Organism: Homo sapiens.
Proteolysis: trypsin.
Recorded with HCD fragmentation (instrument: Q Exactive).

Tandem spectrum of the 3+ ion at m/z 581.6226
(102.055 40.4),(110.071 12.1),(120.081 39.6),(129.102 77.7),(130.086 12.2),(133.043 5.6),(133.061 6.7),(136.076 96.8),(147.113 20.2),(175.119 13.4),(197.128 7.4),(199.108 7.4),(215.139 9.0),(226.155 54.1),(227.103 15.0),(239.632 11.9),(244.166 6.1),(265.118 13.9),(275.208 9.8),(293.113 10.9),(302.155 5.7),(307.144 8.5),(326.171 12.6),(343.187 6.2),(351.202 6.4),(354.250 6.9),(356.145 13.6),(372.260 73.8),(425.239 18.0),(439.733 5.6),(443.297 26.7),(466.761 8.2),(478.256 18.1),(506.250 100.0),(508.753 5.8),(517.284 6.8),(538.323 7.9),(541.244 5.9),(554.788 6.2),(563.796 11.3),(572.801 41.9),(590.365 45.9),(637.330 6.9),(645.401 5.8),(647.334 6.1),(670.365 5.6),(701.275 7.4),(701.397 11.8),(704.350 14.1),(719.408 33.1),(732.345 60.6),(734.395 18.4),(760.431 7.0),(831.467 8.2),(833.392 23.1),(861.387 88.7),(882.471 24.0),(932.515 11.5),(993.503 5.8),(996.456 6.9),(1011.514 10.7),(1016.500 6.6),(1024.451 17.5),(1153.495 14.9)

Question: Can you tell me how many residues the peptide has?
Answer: Peptide length = 13 residues.

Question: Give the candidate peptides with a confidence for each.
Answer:
#1 RWYPEEYEFAPKK (0.99)

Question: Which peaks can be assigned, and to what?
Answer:
y1: 147.113
y2: 275.208
y3: 372.260
y4: 443.297
y5: 590.365
y6: 719.408
y7: 882.471
y8: 1011.514
b2: 343.187
b3: 506.250
b4^2+: 302.155
b5: 732.345
b6: 861.387
b7: 1024.451
b8: 1153.495
y1-H2O: 129.102
y1-NH3: 130.086
y3-H2O: 354.250
y6-H2O: 701.397
y6-H2O^2+: 351.202
y8-H2O: 993.503
a3: 478.256
a5: 704.350
a6: 833.392
a7: 996.456
int(PE-CO): 199.108
int(PK): 226.155
int(PE): 227.103
int(EY-CO): 265.118
int(EY): 293.113
int(PEE): 356.145
immonium E: 102.055
immonium F: 120.081
immonium Y: 136.076

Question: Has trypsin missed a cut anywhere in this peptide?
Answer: The count is 2, after R1 and K12.

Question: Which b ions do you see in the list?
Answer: b2, b3, b4, b5, b6, b7 and b8.

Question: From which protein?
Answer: Oligoribonuclease, mitochondrial (REXO2, Q9Y3B8), residues 178 to 190.

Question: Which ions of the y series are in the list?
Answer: y1, y2, y3, y4, y5, y6, y7 and y8.